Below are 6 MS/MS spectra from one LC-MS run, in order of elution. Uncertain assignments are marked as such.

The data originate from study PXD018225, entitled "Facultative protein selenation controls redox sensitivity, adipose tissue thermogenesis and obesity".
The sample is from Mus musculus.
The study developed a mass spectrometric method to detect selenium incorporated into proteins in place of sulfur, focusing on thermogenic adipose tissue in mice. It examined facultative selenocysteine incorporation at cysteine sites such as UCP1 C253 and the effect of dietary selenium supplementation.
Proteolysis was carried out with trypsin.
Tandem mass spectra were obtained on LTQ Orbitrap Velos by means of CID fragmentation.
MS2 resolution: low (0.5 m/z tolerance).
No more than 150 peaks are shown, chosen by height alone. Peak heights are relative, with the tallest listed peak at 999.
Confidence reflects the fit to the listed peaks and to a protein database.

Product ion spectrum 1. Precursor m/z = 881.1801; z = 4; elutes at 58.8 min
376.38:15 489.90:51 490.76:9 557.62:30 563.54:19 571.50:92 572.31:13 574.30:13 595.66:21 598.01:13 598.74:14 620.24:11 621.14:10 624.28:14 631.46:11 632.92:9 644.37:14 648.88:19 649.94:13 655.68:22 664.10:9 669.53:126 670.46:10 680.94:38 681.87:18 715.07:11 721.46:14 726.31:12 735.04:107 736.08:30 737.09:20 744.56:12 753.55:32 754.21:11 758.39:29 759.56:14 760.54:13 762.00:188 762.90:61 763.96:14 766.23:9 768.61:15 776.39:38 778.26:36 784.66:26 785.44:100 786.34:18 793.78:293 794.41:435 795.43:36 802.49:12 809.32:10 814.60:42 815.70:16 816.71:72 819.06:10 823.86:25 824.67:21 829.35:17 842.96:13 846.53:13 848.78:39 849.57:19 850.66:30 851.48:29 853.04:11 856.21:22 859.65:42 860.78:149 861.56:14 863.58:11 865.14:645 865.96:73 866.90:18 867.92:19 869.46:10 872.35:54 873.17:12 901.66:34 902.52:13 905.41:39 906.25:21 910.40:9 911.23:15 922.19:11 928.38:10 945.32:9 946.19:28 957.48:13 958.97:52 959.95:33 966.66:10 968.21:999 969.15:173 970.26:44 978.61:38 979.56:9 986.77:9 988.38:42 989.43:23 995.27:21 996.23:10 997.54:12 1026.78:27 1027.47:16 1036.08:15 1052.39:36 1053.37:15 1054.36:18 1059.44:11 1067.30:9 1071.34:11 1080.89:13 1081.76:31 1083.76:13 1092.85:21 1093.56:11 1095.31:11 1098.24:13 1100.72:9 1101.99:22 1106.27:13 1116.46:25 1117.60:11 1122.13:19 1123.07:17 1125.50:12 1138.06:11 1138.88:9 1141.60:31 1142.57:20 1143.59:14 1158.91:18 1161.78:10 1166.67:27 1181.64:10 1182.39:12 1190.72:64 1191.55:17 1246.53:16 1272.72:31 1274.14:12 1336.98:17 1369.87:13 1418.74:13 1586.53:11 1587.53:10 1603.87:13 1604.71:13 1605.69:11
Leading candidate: [TMT6plex]-YK[TMT6plex]VEYPVMYSTDPENGHM[Oxidation]FNC[Nethylmaleimide]IQR as its M+1 isotope
Match probability: 90%
Close rivals: [TMT6plex]-YK[TMT6plex]VEYPVMYSTDPEN[Deamidated]GHM[Oxidation]FNC[Nethylmaleimide]IQR - 5%
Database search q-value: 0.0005; Species: Mus musculus
Assignments (top candidate): 758.39 y5 | 905.41 y6 +F | 1052.39 y7 +M[Oxidation] | 680.94 y10^2+ +NGH | 793.78 y12^2+ +PE | 762.00 y18^3+ | 1190.72 y19^2+ +P | 978.61 b4 | 489.90 b4^2+ | 1141.60 b5 +Y | 571.50 b5^2+ | 669.53 b7^2+ +PV | 735.04 b8^2+ +M | 968.21 b12^2+ | 1166.67 b16^2+ | 759.56 y5 13C | 906.25 y6 13C | 979.56 b4 13C | 1053.37 y7 13C | 1142.57 b5 13C

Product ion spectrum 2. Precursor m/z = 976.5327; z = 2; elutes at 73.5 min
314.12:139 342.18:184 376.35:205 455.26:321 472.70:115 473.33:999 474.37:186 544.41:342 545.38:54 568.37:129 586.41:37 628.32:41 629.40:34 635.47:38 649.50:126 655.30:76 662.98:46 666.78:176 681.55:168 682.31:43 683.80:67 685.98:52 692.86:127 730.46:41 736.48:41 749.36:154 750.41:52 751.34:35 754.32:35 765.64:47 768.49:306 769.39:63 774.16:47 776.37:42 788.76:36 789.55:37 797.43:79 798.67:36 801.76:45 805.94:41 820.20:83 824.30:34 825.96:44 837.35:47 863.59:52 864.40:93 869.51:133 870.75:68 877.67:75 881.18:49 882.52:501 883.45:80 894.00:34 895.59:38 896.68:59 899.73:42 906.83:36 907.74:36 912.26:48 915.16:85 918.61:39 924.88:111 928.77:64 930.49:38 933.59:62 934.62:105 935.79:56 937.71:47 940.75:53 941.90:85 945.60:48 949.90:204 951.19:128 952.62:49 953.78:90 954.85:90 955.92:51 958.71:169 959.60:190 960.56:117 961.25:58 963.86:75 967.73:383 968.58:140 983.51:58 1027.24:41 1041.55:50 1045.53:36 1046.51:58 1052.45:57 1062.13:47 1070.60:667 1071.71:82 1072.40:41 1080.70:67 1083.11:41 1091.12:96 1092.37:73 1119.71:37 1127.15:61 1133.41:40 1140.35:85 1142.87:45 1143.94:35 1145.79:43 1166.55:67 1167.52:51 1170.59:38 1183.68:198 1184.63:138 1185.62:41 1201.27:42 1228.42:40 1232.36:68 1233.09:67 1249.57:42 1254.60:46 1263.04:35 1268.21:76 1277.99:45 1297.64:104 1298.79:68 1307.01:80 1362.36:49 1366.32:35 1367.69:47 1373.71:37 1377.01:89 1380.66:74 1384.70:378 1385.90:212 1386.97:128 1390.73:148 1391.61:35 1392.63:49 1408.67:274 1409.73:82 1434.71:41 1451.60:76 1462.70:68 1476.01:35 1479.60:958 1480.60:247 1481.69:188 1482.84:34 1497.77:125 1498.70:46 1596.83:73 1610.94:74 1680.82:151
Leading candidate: C[Nethylmaleimide]ILLSNLSNTSHAPK[TMT6plex]
Match probability: 99%
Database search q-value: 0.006; Species: Mus musculus
Assignments: 376.35 y1 +K[TMT6plex] | 473.33 y2 +P | 544.41 y3 +A | 681.55 y4 +H | 768.49 y5 +S | 869.51 y6 +T | 983.51 y7 +N | 1070.60 y8 +S | 1183.68 y9 +L | 1297.64 y10 +N | 649.50 y10^2+ | 1384.70 y11 +S | 692.86 y11^2+ | 1497.77 y12 +L | 749.36 y12^2+ | 1610.94 y13 +L | 342.18 b2 +C[Nethylmaleimide]I | 455.26 b3 +L | 568.37 b4 +L | 655.30 b5 +S | 882.52 b7 +NL | 1184.63 b10 +SNT | 1408.67 b12 +SH | 1479.60 b13 +A | 864.40 b7-H2O | 1254.60 b11-NH3 | 1390.73 b12-H2O | 1462.70 b13-NH3 | 314.12 a2 | 967.73 precursor-H2O^2+ | 474.37 y2 13C | 545.38 y3 13C | 883.45 b7 13C | 1071.71 y8 13C | 1185.62 b10 13C | 1298.79 y10 13C | 1385.90 y11 13C | 1409.73 b12 13C | 1480.60 b13 13C | 1498.70 y12 13C

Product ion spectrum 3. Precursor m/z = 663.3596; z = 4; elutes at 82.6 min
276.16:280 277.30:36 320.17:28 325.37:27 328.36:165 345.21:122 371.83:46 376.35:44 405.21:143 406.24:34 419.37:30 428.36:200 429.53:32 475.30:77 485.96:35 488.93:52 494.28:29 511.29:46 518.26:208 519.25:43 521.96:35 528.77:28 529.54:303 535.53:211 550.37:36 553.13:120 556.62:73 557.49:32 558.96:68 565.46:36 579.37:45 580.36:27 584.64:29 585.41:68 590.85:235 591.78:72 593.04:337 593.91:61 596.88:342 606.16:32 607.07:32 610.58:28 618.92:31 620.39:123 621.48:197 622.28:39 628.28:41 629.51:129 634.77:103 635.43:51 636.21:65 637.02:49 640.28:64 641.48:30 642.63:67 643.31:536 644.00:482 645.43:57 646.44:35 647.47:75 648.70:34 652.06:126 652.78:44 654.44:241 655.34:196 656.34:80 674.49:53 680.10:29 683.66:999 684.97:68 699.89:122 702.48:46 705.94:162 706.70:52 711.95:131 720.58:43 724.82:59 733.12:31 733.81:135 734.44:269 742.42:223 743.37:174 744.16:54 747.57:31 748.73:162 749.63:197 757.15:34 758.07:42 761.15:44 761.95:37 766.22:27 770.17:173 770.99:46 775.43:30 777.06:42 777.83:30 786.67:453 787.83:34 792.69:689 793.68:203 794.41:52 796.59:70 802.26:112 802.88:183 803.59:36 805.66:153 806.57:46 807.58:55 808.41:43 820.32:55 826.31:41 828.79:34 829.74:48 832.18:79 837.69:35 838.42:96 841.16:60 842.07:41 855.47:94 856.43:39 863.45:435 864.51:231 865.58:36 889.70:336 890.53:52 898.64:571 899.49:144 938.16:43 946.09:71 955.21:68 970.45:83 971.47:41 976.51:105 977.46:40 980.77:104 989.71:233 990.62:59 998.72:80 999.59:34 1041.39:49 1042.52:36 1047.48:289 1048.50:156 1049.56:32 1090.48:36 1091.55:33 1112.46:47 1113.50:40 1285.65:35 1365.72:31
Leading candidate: [TMT6plex]-LT[Formyl]LYDIAHTPGVAADLSHIETR
Match probability: 85%
Close rivals: anything else - 15%
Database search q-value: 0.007; Species: Mus musculus
Assignments: 276.16 y2 +TR | 405.21 y3 +E | 518.26 y4 +I | 655.34 y5 +H | 328.36 y5^2+ | 742.42 y6 +S | 855.47 y7 +L | 428.36 y7^2+ | 970.45 y8 +D | 1112.46 y10 +AA | 634.77 y12^2+ +GV | 1365.72 y13 +P | 683.66 y13^2+ | 733.81 y14^2+ +T | 802.88 y15^2+ +H | 535.53 y15^3+ | 596.88 y17^3+ +IA | 585.41 b3 +[TMT6plex]-LT[Formyl]L | 863.45 b5 +YD | 976.51 b6 +I | 1047.48 b7 +A | 593.04 b8^2+ +H | 1285.65 b9 +T | 643.31 b9^2+ | 805.66 b13^2+ | 898.64 b15^2+ +AD | 998.72 b17^2+ +LS | 749.63 b19^3+ +HI | 792.69 b20^3+ +E | 889.70 b15-H2O^2+ | 989.71 b17-H2O^2+ | 770.17 b12^2+ or y21^3+ | 838.42 y7-NH3 or y16^2+ | 406.24 y3 13C | 519.25 y4 13C | 656.34 y5 13C | 856.43 y7 13C | 864.51 b5 13C | 971.47 y8 13C | 977.46 b6 13C | 1048.50 b7 13C | 1113.50 y10 13C

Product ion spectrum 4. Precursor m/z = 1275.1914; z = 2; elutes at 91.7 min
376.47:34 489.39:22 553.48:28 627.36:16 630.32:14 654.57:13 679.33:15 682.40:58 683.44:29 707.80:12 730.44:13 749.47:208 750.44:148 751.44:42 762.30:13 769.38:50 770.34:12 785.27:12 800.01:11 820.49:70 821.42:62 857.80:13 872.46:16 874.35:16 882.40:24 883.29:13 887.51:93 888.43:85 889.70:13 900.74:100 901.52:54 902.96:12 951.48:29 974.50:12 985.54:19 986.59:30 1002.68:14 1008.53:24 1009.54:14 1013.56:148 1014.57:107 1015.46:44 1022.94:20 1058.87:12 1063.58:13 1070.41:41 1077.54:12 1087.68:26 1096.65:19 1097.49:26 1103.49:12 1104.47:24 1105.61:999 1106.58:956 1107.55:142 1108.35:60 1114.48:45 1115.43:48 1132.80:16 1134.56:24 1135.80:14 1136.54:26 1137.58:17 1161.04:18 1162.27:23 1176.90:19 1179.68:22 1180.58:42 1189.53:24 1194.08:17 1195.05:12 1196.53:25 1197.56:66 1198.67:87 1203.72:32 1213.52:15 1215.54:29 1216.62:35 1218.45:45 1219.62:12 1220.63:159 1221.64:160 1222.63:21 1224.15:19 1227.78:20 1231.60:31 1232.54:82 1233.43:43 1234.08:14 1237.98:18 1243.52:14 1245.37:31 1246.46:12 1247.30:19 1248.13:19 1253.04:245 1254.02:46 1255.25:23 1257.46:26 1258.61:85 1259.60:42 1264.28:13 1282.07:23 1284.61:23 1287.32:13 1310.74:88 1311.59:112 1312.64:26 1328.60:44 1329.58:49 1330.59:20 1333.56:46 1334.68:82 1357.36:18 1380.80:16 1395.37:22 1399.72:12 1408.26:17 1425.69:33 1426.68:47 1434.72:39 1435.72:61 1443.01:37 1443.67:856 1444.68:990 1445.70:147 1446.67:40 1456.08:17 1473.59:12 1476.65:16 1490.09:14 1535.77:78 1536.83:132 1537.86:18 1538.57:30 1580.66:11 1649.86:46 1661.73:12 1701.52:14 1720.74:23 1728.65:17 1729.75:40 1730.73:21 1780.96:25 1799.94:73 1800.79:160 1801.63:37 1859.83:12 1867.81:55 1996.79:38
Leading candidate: [TMT6plex]-HSVESMITTLDPGMAPYIK[TMT6plex] as its M+1 isotope
Match probability: 99%
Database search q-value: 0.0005; Species: Mus musculus
Assignments: 489.39 y2 +IK[TMT6plex] | 749.47 y4 +PY | 820.49 y5 +A | 951.48 y6 +M | 1008.53 y7 +G | 1105.61 y8 +P | 1220.63 y9 +D | 1434.72 y11 +TL | 1535.77 y12 +T | 682.40 b4 | 769.38 b5 +S | 1013.56 b7 +MI | 1114.48 b8 +T | 1215.54 b9 +T | 1328.60 b10 +L | 1443.67 b11 +D | 1799.94 b15 | 900.74 b15^2+ | 1087.68 y8-H2O | 882.40 b6-H2O | 1197.56 b9-H2O | 1310.74 b10-H2O | 1425.69 b11-H2O | 683.44 b4 13C | 770.34 b5 13C | 883.29 b6-H2O 13C | 1009.54 y7 13C | 1014.57 b7 13C

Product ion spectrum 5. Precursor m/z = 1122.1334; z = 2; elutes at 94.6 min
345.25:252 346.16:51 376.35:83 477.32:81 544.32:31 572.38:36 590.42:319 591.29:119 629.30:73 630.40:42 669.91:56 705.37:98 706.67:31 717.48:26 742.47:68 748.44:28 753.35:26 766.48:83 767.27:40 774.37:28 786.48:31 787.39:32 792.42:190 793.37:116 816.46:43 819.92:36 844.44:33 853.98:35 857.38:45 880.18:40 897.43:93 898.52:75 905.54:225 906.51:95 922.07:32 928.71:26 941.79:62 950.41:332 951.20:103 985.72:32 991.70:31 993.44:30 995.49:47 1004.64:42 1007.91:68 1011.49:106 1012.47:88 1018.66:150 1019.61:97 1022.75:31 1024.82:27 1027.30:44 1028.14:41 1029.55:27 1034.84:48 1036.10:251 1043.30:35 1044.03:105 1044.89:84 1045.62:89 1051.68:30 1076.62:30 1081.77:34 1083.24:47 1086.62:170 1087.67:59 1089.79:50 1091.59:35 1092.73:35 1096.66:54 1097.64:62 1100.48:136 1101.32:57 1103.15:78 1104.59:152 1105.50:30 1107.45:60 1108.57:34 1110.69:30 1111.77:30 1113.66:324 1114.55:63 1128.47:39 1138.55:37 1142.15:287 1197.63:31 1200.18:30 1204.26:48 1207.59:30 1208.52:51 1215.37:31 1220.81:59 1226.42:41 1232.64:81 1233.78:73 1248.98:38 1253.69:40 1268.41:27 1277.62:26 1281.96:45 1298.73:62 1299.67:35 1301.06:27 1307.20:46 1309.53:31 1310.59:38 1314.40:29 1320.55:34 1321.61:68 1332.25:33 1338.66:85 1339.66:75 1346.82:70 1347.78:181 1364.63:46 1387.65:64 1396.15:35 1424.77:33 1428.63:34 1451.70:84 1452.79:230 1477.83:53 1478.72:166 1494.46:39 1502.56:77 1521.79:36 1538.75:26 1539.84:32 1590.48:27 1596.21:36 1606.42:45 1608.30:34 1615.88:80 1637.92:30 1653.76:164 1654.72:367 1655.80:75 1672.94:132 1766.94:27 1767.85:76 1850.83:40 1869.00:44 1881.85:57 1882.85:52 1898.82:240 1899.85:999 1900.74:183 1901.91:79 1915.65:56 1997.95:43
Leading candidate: [TMT6plex]-N[Deamidated]GGLGHMNITLLSDITK[TMT6plex]
Match probability: 95%
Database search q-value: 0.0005
Assignments: 376.35 y1 +K[TMT6plex] | 477.32 y2 +T | 590.42 y3 +I | 705.37 y4 +D | 792.42 y5 +S | 905.54 y6 +L | 1018.66 y7 +L | 1232.64 y9 +IT | 1346.82 y10 +N | 1477.83 y11 +M | 950.41 y16^2+ | 345.25 b1 +[TMT6plex]-N[Deamidated] | 629.30 b5 | 766.48 b6 +H | 897.43 b7 +M | 1011.49 b8 +N | 1338.66 b11 +ITL | 1451.70 b12 +L | 1538.75 b13 +S | 1653.76 b14 +D | 1766.94 b15 +I | 748.44 b6-H2O | 993.44 b8-H2O | 1107.45 b9-NH3 | 1207.59 b10-H2O | 1208.52 b10-NH3 | 1321.61 b11-NH3 | 1521.79 b13-NH3 | 544.32 a4 | 1197.63 a10 | 591.29 y3 13C | 793.37 y5 13C | 906.51 y6 13C | 1019.61 y7 13C | 1108.57 b9-NH3 13C | 1233.78 y9 13C | 1339.66 b11 13C

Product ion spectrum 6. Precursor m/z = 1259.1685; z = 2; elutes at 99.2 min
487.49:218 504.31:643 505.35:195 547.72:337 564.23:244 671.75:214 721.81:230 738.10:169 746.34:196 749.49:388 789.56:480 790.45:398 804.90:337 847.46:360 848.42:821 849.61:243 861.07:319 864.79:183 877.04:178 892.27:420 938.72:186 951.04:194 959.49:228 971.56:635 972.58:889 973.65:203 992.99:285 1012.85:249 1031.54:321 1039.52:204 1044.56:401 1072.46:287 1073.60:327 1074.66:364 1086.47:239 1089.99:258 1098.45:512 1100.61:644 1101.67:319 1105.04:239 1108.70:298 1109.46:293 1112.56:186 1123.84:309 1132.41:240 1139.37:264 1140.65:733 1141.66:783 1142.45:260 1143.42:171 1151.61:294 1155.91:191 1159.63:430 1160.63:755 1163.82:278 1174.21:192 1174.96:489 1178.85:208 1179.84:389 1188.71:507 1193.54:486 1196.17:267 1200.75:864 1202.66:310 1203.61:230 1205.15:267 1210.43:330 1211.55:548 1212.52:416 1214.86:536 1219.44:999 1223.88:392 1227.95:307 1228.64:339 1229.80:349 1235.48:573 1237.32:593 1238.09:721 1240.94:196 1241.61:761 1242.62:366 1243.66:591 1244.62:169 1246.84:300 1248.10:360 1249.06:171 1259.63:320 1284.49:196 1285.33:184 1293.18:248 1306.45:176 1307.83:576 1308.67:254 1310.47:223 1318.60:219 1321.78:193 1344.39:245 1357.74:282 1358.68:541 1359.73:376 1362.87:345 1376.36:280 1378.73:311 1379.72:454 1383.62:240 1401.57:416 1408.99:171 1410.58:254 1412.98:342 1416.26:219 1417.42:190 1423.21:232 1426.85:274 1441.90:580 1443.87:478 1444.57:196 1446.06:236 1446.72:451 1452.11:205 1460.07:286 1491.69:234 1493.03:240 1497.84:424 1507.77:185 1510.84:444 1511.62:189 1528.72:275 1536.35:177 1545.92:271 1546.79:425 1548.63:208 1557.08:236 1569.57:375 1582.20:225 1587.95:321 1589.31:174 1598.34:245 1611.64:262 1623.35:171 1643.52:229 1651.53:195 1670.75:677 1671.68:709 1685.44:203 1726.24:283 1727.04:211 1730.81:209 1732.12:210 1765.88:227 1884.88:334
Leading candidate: [TMT6plex]-DFAANVYEAFSTPQ[Deamidated]QLEK[TMT6plex]
Match probability: 20%
Close rivals: [TMT6plex]-DFAANVYEAFSTPQQ[Deamidated]LEK[TMT6plex] - 20%; [TMT6plex]-DFAANVYEAFSTPQQLEK[TMT6plex] as its M+1 isotope - 15%; anything else - 45%
Assignments (top candidate): 746.34 y4 | 972.58 y6 +PQ[Deamidated] | 1073.60 y7 +T | 1160.63 y8 +S | 1307.83 y9 +F | 1378.73 y10 +A | 1507.77 y11 +E | 1670.75 y12 +Y | 847.46 b6 | 1139.37 b8 +YE | 1210.43 b9 +A | 1357.74 b10 +F | 1444.57 b11 +S | 1545.92 b12 +T | 1528.72 b12-NH3 | 973.65 y6 13C | 1308.67 y9 13C | 1671.68 y12 13C